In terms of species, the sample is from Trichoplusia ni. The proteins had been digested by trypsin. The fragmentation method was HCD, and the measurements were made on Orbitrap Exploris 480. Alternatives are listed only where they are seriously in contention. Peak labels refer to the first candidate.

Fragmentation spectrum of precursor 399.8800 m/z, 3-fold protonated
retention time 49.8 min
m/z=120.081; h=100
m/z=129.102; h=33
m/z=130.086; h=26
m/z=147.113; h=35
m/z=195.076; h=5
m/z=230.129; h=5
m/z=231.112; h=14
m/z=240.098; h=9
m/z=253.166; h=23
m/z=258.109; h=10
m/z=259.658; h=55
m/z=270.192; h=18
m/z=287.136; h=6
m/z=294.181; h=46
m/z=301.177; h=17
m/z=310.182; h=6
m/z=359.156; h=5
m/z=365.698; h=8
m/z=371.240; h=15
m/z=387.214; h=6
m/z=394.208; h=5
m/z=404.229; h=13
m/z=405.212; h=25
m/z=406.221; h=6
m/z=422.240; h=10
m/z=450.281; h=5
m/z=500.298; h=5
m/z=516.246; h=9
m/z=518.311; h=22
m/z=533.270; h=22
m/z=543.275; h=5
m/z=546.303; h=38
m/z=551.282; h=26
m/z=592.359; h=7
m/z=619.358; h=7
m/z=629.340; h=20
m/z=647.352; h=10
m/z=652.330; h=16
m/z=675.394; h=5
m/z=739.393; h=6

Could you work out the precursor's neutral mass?
1196.618 Da, which is the difference m/z − 1.00728 multiplied by 3.

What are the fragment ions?
y1 +K (147.113); y2 +F (294.181); y3 +Q (422.240); y4 +E (551.282); y5 +T (652.330); b2 +LR (270.192); b4 +EF (546.303); b5 +T (647.352); y1-H2O (129.102); y1-NH3 (130.086); y3-H2O (404.229); y3-NH3 (405.212); y4-H2O (533.270); b2-NH3 (253.166); b5-H2O (629.340); a3 (371.240); a4 (518.311); a5 (619.358); parent-NH3^3 (394.208); internal EQ-H2O (240.098); internal EQ (258.109); internal TEQ (359.156); immonium F (120.081)

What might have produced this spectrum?
LREFTEQFK
Estimated confidence: high